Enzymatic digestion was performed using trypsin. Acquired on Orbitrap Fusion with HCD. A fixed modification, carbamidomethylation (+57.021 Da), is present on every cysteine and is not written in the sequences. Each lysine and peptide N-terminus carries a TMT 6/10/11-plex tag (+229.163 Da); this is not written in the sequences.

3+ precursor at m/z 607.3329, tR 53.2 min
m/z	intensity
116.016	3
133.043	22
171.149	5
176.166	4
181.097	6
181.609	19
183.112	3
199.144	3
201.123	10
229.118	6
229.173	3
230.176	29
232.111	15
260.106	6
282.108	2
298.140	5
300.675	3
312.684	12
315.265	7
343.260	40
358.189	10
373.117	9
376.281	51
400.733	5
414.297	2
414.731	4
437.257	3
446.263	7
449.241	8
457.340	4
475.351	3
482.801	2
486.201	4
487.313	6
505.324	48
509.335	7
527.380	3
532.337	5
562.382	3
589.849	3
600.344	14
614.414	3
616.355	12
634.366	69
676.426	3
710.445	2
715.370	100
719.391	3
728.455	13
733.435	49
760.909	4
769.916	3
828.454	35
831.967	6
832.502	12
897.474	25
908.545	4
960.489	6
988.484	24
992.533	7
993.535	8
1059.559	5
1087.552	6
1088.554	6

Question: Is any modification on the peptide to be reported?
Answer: No reportable modification.

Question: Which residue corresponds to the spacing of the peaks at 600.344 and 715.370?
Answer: Gap of 115.026 observed, consistent with residue mass 115.027 for aspartate (D).

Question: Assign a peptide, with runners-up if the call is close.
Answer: LPCDICVVEEK
Confidence in the match: near certain, 99%

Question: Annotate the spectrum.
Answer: y1 +K at 376.281; y2 +E at 505.324; y3 +E at 634.366; y4 +V at 733.435; y5 +V at 832.502; y6 +C at 992.533; b1 +L at 343.260; b3 +PC at 600.344; b4 +D at 715.370; b5 +I at 828.454; b6 +C at 988.484; b7 +V at 1087.552; y2-H2O at 487.313; y3-H2O at 616.355; a1 at 315.265; a6 at 960.489; a7 at 1059.559; internal VV-CO at 171.149; internal VV at 199.144; internal DI-CO at 201.123; internal DI at 229.118; internal CV-CO at 232.111; internal CV at 260.106; internal PCD at 373.117; imm C(cam) at 133.043; y6 M+1 at 993.535; b7 M+1 at 1088.554